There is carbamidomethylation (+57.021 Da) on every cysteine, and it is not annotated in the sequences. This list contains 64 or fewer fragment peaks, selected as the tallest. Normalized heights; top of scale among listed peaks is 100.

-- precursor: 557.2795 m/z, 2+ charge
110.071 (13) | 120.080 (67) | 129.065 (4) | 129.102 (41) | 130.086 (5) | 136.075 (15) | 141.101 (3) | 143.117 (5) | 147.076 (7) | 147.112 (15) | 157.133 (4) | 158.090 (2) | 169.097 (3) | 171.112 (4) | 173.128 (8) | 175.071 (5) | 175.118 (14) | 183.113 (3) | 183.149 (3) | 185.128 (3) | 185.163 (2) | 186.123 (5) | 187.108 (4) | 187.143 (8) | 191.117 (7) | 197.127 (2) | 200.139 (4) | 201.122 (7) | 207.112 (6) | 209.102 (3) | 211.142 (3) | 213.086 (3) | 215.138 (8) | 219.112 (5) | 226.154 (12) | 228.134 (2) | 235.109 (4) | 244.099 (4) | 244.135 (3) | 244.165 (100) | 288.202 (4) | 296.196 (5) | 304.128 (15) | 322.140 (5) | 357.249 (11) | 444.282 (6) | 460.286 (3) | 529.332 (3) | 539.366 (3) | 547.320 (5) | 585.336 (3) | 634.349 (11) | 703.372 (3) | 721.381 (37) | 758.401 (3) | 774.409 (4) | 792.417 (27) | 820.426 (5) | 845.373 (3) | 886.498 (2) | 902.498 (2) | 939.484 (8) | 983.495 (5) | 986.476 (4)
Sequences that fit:
1. SSFASSSTLAR: 0.98
Calculated mass: 1112.5462 Da; Backbone bonds with an ion: 7 of 10; Measured neutral mass: 1112.544 Da
Identified fragments: {"F immonium": 120.080, "y7+": 721.381, "y8+": 792.417, "b3-H2O+": 304.128, "y1+": 175.118, "y6+": 634.349, "y9+": 939.484, "a2+": 147.076, "y5+": 547.320, "b2+": 175.071, "b3+": 322.140, "y8-H2O+": 774.409, "y4+": 460.286, "y7-H2O+": 703.372, "y1-NH3+": 158.090}

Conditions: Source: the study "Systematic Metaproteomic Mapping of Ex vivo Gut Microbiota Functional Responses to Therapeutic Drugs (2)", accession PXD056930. The digesting enzyme was trypsin. These are HCD spectra acquired on Orbitrap Exploris 480.